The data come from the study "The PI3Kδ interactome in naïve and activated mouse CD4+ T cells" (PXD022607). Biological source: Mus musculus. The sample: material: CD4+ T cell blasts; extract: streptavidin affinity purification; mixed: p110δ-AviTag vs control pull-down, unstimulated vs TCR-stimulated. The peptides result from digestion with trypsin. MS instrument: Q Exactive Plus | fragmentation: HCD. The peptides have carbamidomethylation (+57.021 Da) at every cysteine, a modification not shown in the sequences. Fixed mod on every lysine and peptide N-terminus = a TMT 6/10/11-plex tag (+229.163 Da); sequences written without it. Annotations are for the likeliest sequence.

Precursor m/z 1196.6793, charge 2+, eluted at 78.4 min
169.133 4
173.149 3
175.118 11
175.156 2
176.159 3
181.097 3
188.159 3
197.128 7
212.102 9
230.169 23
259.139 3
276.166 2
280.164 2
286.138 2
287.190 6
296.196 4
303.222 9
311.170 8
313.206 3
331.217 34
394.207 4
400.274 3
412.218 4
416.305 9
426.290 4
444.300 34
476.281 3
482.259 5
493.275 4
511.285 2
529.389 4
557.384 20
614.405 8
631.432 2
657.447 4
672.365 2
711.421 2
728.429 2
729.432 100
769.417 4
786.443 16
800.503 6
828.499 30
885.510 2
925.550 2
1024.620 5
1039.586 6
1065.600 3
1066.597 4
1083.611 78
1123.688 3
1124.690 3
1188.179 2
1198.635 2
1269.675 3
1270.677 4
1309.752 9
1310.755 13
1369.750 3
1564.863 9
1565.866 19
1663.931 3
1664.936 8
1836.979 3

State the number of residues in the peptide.
A total of 21 residues.

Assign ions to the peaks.
m/z 175.118: y1 +R
m/z 276.166: y2 +T
m/z 476.281: y4 +TV
m/z 786.443: y7 +PNV
m/z 885.510: y8 +V
m/z 1083.611: y10 +PT
m/z 1198.635: y11 +D
m/z 1269.675: y12 +A
m/z 1564.863: y15 +PVV
m/z 1663.931: y16 +V
m/z 331.217: b1 +T
m/z 444.300: b2 +L
m/z 557.384: b3 +L
m/z 614.405: b4 +G
m/z 729.432: b5 +D
m/z 828.499: b6 +V
m/z 925.550: b7 +P
m/z 1024.620: b8 +V
m/z 1123.688: b9 +V
m/z 1309.752: b11 +AD
m/z 259.139: y2-NH3
m/z 672.365: y6-NH3
m/z 769.417: y7-NH3
m/z 1065.600: y10-H2O
m/z 426.290: b2-H2O
m/z 711.421: b5-H2O
m/z 303.222: a1
m/z 416.305: a2
m/z 529.389: a3
m/z 800.503: a6
m/z 169.133: int VP-CO
m/z 197.128: int VP
m/z 212.102: int PN
m/z 286.138: int LGD
m/z 296.196: int VPV
m/z 311.170: int VPN
m/z 412.218: int TVPN
m/z 482.259: int PVVAD
m/z 511.285: int PNVTV
m/z 230.169: whole tag
m/z 1066.597: y10-H2O M+1
m/z 1124.690: b9 M+1
m/z 1270.677: y12 M+1
m/z 1310.755: b11 M+1

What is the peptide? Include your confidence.
TLLGDVPVVADPTVPNVTVTR (prob. 0.99)

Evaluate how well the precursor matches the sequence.
-5.7 ppm, based on a calculated m/z of 1196.6861.

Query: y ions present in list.
y1, y2, y4, y7, y8, y10, y11, y12, y15 and y16.